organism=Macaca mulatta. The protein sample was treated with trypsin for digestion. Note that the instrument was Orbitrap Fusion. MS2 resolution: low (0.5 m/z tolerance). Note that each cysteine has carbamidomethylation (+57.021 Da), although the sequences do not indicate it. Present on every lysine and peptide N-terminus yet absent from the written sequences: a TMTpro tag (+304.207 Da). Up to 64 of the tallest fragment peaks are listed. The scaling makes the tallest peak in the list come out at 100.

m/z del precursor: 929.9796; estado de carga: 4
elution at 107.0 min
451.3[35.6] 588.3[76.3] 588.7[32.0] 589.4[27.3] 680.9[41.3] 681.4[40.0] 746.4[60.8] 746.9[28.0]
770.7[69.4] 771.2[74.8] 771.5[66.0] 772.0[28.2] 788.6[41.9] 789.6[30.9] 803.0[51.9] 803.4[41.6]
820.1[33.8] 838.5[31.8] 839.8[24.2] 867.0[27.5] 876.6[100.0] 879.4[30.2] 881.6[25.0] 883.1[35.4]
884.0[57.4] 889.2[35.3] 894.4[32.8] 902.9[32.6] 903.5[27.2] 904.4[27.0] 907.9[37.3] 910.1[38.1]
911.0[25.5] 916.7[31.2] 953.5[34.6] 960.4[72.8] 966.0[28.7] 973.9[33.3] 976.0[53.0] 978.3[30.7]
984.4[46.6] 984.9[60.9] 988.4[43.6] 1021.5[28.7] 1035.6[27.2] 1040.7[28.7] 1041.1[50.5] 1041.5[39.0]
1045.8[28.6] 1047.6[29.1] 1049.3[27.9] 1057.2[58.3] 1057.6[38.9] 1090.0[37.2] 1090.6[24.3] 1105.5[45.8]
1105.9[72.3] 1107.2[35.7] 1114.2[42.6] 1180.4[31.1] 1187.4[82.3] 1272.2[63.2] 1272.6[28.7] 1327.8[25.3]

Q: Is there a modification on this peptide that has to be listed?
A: No, nothing to report.

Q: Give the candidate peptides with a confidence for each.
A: VYAANSHQGQMLAQYIESFTQGSIEAHK [99%]

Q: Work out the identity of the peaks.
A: {"y1": 451.3, "y2": 588.3, "b10(2+)": 680.9, "b11(2+)": 746.4, "y4": 788.6, "b12(2+)": 803.0, "b13(2+)": 838.5, "b14(2+)": 902.9, "b15(2+)": 984.4, "y6": 988.4, "y15(2+)": 1021.5, "b16(2+)": 1040.7, "b7": 1047.6, "y16(2+)": 1057.2, "b17(2+) or y27(3+)": 1105.5, "b20(2+)": 1272.6, "b21-18(2+)": 1327.8}

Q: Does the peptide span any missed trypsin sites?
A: Missed cleavages: none.